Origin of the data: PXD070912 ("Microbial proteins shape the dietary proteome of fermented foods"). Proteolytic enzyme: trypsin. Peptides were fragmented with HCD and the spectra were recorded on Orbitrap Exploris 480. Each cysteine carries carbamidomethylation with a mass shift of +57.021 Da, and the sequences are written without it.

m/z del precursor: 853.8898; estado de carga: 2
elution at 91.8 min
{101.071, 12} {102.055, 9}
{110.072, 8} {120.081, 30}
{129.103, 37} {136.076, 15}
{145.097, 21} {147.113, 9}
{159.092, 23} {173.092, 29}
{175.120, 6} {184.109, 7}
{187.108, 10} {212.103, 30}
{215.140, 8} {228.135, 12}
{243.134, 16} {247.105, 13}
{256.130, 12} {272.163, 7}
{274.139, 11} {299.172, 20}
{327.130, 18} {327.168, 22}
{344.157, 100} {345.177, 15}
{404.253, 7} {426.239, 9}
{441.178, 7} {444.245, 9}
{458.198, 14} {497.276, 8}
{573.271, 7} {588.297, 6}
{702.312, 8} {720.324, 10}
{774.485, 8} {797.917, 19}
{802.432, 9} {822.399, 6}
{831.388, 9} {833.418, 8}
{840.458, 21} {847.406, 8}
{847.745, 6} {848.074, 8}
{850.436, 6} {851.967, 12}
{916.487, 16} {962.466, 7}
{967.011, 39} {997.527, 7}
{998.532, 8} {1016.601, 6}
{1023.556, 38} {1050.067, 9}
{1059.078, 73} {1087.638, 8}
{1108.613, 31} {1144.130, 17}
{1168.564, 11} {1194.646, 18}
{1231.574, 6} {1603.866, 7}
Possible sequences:
- IESEGGFIETWNPNN | fairly high
PTMs: none | Elemental formula: C75H107N19O27 | Error: +3.9 ppm | Explained intensity: 27% | Backbone bonds with an ion: 6 of 14 | Observed mass: 1705.765 Da | Termini: one end was not made by the enzyme | Residues the ladder does not order: I1-E2, S3-F7, E9-W11
What each peak is: 247.11 y2 | 344.16 y3 | 458.20 y4 | 243.13 b2 | 720.32 b7 | 833.42 b8 | 327.13 y3-NH3 | 441.18 y4-NH3 | 702.31 b7-H2O | 1231.57 b11-H2O | 215.14 a2 | 102.06 imm E | 120.08 imm F | 159.09 imm W